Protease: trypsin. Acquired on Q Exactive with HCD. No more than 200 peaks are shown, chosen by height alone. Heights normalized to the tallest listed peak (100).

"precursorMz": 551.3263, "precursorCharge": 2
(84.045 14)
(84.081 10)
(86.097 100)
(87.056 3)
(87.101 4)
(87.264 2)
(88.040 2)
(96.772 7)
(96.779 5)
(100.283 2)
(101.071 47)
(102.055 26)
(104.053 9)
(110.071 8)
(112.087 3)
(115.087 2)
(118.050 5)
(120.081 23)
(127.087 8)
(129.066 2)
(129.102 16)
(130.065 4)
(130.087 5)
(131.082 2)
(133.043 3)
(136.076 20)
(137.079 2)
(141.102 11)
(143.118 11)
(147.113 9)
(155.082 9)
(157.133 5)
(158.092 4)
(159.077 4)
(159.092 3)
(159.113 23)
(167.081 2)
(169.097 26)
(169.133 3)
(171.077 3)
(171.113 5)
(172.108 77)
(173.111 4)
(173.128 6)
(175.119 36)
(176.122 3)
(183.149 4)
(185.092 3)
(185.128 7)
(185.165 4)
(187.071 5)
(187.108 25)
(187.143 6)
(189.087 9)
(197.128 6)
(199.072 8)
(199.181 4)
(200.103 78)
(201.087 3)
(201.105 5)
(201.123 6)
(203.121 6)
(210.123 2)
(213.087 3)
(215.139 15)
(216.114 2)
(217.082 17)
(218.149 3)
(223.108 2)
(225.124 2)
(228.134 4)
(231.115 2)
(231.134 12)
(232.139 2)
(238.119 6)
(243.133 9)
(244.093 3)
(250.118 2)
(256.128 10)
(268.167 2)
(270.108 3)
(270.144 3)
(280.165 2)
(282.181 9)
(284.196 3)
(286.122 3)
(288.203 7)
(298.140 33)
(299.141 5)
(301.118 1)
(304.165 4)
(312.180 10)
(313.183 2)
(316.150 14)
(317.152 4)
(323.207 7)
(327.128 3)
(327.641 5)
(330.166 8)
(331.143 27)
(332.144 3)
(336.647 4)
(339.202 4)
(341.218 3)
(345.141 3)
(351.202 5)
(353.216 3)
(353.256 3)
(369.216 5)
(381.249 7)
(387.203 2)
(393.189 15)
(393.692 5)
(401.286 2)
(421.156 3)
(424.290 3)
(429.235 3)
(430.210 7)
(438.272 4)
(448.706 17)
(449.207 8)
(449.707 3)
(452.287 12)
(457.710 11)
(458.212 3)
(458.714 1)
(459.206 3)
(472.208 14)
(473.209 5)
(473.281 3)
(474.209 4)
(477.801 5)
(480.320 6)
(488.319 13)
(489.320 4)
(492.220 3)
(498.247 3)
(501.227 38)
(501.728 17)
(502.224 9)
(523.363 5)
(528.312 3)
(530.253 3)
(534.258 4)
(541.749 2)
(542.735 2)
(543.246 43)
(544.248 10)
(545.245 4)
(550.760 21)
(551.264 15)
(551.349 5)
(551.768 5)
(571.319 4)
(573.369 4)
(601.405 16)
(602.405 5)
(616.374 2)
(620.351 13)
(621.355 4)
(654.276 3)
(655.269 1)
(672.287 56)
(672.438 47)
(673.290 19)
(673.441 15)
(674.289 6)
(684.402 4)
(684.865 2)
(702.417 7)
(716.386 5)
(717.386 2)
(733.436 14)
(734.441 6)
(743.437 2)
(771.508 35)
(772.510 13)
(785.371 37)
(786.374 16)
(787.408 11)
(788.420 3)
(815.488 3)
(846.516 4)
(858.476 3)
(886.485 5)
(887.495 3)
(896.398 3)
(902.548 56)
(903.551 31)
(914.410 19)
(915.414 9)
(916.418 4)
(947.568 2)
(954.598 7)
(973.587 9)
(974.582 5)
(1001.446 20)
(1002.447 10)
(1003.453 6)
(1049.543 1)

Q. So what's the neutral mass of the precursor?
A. Neutral mass = 2 × (m/z − 1.00728) = 1100.638 Da.

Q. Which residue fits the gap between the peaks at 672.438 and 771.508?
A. The gap comes to 99.070. The residue that fits is valine (V), residue mass 99.068.

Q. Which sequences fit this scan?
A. (+57.02)-AAMVALSLLR
Posterior probability: 85%
Runners-up: another sequence or form 15%

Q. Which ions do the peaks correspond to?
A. 86.097 = imm L/I, 87.101 = imm L/I isotope, 101.071 = a(1)+, 104.053 = imm M, 112.087 = imm R-NH3, 129.066 = b(1)+, 158.092 = y(1)-NH3+, 172.108 = a(2)+, 173.111 = a(2)+ isotope, 175.119 = y(1)+, 176.122 = y(1)+ isotope, 200.103 = b(2)+, 201.105 = b(2)+ isotope, 284.196 = int VAL, 288.203 = y(2)+, 331.143 = b(3)+, 332.144 = b(3)+ isotope, 401.286 = y(3)+, 430.210 = b(4)+, 488.319 = y(4)+, 489.320 = y(4)+ isotope, 601.405 = y(5)+, 602.405 = y(5)+ isotope, 672.438 = y(6)+, 673.441 = y(6)+ isotope, 771.508 = y(7)+, 772.510 = y(7)+ isotope, 902.548 = y(8)+, 903.551 = y(8)+ isotope, 973.587 = y(9)+, 974.582 = y(9)+ isotope

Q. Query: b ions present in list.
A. b1, b2, b3 and b4.